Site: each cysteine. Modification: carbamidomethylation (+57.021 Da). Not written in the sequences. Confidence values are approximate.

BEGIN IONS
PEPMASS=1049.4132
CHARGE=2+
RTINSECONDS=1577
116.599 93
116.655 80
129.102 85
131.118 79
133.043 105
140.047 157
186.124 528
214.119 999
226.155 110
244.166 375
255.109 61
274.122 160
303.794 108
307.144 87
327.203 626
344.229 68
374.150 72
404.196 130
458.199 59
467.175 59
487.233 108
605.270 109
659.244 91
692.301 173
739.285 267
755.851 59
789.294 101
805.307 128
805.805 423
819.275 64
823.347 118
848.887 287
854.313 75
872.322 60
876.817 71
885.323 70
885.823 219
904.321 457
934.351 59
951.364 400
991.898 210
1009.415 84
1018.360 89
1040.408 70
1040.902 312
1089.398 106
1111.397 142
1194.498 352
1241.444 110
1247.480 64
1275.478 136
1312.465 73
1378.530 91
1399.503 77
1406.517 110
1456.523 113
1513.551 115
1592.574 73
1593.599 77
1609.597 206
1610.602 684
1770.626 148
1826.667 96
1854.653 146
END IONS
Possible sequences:
#1 DRGECGNN(deam)NAWMSSNCPK	secure, 99%
Intensity explained: 35%
Cleavages seen: 12 of 17
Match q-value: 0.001
Protein match: Metalloendopeptidase (LOC116290089, A0A6P8HBG8)
Measured neutral mass: 2096.812 Da
Residues whose order the peaks leave open: G3-E4, C5-N7, S14-N15, P17-K18
Marked peaks: 129.102 y1-H2O+; 133.043 immonium C(cam); 226.155 y2-H2O+; 244.166 y2+; 255.109 b2-NH3+; 404.196 y3+; 458.199 b4+; 605.270 y5+; 692.301 y6+; 789.294 b7+; 823.347 y7+; 876.817 y15-NH3++; 904.321 b8+; 991.898 y17++; 1009.415 y8+; 1018.360 b9+; 1040.408 parent-H2O++; 1040.902 parent-NH3++; 1089.398 b10+; 1194.498 y10+; 1247.480 a11+; 1275.478 b11+; 1378.530 a12+; 1406.517 b12+; 1826.667 y16+; 1854.653 b16+

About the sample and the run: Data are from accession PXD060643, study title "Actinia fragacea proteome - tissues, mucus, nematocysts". The sample comes from Actinia fragacea. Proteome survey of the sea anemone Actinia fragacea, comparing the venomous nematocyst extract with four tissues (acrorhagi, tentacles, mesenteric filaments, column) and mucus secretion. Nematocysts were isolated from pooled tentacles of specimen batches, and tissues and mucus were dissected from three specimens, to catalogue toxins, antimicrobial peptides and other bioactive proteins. The sample: extract: SDT buffer protein extract, trypsin digest. Proteins were digested with trypsin. Spectra were recorded on Q Exactive HF using HCD fragmentation.